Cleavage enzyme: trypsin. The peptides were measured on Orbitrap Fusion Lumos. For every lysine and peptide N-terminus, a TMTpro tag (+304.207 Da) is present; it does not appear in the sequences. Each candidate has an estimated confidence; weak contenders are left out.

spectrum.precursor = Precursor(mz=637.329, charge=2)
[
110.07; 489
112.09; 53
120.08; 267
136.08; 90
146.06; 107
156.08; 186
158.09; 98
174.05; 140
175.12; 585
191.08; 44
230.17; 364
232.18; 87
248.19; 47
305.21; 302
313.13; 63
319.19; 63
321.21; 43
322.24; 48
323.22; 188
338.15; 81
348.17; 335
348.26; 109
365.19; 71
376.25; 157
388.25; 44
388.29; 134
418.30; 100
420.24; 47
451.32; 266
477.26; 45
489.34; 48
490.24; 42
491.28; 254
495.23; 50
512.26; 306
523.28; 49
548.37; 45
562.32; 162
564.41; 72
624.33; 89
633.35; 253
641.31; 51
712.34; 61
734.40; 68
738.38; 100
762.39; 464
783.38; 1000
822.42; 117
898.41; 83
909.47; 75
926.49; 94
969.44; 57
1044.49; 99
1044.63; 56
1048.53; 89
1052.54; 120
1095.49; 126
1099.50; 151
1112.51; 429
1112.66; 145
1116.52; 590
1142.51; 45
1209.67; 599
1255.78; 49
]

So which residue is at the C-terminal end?
Arginine [R].

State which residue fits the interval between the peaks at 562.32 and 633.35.
The step is 71.03; alanine (A) has residue mass 71.04 and matches it.

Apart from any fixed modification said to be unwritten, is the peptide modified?
Yes, list oxidation to kynurenine on W7.

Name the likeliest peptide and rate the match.
ADAAEFW(kyn)R (very likely)

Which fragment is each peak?
mz,ion
783.38,y6
175.12,y1
762.39,b5
348.17,y2-NH3
512.26,y3
305.21,tag ion
120.08,Imm-F
491.28,b2
633.35,b4
562.32,b3
376.25,b1
348.26,a1
158.09,y1-NH3
898.41,y7
338.15,int(FW(kyn))
909.47,b6
365.19,y2
734.40,a5
712.34,y5
112.09,Imm-R-NH3
641.31,y4
495.23,y3-NH3

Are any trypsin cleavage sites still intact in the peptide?
There are none.

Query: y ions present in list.
y1, y2, y3, y4, y5, y6 and y7.

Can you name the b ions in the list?
b1, b2, b3, b4, b5 and b6.

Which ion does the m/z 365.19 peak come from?
Ion: y2. m/z: 365.19. Corresponds to the last 2 residues (WR), charge 1+.